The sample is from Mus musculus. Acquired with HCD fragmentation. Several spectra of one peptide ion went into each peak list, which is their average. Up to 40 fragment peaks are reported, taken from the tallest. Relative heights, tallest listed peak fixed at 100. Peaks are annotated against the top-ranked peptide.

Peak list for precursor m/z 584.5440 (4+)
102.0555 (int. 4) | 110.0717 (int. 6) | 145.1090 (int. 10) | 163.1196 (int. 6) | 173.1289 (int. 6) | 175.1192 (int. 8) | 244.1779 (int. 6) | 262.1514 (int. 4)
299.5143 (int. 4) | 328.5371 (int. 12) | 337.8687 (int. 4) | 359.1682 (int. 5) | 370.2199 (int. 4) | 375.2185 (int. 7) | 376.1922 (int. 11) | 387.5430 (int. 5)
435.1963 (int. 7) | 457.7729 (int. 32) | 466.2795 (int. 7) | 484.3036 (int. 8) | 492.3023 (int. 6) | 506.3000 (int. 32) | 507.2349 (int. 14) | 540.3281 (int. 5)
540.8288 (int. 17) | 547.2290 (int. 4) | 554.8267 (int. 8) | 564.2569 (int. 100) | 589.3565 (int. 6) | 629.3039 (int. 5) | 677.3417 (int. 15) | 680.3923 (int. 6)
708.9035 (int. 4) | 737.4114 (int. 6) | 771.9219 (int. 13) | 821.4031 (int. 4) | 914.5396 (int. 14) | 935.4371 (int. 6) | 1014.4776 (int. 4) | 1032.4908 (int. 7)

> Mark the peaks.
y5 (564.26), b6-H3PO4++ (457.77), b7-H3PO4++ (506.30), y6 (677.34), b6-H3PO4 (914.54), y4 (507.23), y3 (376.19), whole tag (145.11), y1 (175.12), b8-H3PO4++ (554.83), y11 (1032.49), b2 (375.22), y10 (935.44), b1 (244.18), b13-H3PO4++ (737.41), b11-H3PO4++ (680.39), y3-NH3 (359.17), b12-H3PO4++ (708.90), y11-H2O (1014.48), y5-NH3 (547.23), y2 (262.15)

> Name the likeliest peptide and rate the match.
(itraq4)-VMPTK(itraq4)S(ph)PPPPGGGSLGMNSR
ID confidence: 90%
Other possibilities: (itraq4)-VMPT(ph)K(itraq4)SPPPPGGGSLGMNSR 5%

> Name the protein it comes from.
Myocyte-specific enhancer factor 2A (Mef2a, Q60929), residues 248 to 267.

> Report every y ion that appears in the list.
y1, y2, y3, y4, y5, y6, y10 and y11.

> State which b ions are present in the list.
b1 and b2.

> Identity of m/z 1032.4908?
It is y11 at m/z 1032.4908: the last 11 residues (PGGGSLGMNSR), charge 1+.